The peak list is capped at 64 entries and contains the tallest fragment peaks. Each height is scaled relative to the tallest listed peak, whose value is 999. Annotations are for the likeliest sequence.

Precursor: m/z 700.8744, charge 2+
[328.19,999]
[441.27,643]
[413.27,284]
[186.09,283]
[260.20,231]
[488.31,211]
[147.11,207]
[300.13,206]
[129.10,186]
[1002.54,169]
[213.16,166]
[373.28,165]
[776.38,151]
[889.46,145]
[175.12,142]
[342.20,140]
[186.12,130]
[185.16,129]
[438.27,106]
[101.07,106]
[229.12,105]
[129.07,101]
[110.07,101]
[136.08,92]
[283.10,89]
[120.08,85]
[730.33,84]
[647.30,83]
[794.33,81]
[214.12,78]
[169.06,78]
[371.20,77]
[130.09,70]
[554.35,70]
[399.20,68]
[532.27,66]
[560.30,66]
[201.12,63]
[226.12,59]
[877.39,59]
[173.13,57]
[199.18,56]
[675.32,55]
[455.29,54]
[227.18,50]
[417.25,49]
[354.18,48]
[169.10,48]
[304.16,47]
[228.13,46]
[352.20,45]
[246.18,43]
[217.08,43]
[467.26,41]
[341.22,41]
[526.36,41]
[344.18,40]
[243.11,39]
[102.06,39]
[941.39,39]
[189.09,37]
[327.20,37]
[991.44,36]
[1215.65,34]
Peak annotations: 147.11 -> y1; 246.18 -> y2; 560.30 -> y5; 675.32 -> y6; 776.38 -> y7; 889.46 -> y8; 1002.54 -> y9; 1215.65 -> y11; 186.09 -> b2; 300.13 -> b3; 399.20 -> b4; 129.10 -> y1-18; 130.09 -> y1-17; 169.06 -> b2-17; 283.10 -> b3-17; 371.20 -> a4; 327.20 -> internal NVL; 101.07 -> imm. Q; 102.06 -> imm. E
Putative peptide: GQNVLLTDNAEVK
How sure: firm, 99%
Alternatives: none
Molecular formula: C59H101N17O22; Theoretical neutral mass: 1399.7307 Da; Share of listed intensity explained: 28%; Backbone bonds with an ion: 9 of 12; Measured neutral mass: 1399.734 Da; Residues whose order the peaks leave open: G1-Q2, N9-E11

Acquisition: The sample is from Drosophila melanogaster. Protease for the digest: trypsin. Run on Q Exactive, fragmented with HCD.